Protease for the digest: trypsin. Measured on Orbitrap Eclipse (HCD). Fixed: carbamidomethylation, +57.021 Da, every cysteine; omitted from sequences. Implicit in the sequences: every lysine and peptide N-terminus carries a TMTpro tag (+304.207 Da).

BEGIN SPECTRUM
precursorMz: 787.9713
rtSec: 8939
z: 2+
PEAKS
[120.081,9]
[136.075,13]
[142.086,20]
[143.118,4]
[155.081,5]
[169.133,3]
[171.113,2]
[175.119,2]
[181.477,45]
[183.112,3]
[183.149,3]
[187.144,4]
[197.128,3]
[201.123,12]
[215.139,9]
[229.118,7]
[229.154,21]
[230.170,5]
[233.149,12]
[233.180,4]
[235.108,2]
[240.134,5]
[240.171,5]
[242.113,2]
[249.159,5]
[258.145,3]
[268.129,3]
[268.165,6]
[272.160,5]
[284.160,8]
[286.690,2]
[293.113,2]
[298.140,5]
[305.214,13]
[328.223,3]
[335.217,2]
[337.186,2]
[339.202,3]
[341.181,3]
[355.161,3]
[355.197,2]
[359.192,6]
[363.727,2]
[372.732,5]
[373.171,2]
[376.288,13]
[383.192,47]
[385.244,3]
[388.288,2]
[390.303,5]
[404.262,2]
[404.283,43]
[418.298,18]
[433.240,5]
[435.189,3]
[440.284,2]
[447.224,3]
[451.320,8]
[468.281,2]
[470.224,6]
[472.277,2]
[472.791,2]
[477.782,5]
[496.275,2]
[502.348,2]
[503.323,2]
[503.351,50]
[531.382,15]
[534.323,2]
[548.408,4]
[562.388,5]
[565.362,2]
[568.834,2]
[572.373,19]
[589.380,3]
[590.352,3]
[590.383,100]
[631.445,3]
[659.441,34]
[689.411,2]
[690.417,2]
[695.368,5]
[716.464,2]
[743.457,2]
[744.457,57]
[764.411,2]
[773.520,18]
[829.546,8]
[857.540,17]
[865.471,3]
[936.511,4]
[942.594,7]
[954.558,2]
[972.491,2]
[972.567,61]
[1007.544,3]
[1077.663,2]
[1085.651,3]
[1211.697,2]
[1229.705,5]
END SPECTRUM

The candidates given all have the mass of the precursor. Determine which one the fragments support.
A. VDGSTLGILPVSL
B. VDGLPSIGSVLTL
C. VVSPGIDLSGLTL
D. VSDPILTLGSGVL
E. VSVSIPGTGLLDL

C

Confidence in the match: near certain, 99%
Ion assignments: 143.118 internal-GI-CO, 155.081 internal-PG, 171.113 internal-GI, 183.112 internal-LS-H2O, 201.123 internal-LS, 215.139 y2-H2O+, 229.118 internal-ID, 233.149 y2+, 240.134 internal-LSG-H2O, 242.113 internal-SPG, 258.145 internal-LSG, 268.165 internal-PGI, 272.160 internal-GLT, 284.160 internal-VSP, 305.214 whole tag, 328.223 y3-H2O+, 341.181 internal-VSPG, 355.197 internal-SPGI, 359.192 internal-SGLT, 373.171 internal-DLSG, 376.288 a1+, 383.192 internal-PGID, 385.244 y4-H2O+, 404.283 b1+, 472.277 y5-H2O+, 496.275 internal-PGIDL, 503.351 b2+, 562.388 a3+, 572.373 b3-H2O+, 590.383 b3+, 716.464 a5+, 744.457 b5+, 829.546 a6+, 857.540 b6+, 954.558 b7-H2O+, 972.567 b7+, 1085.651 b8+, 1211.697 b10-H2O+, 1229.705 b10+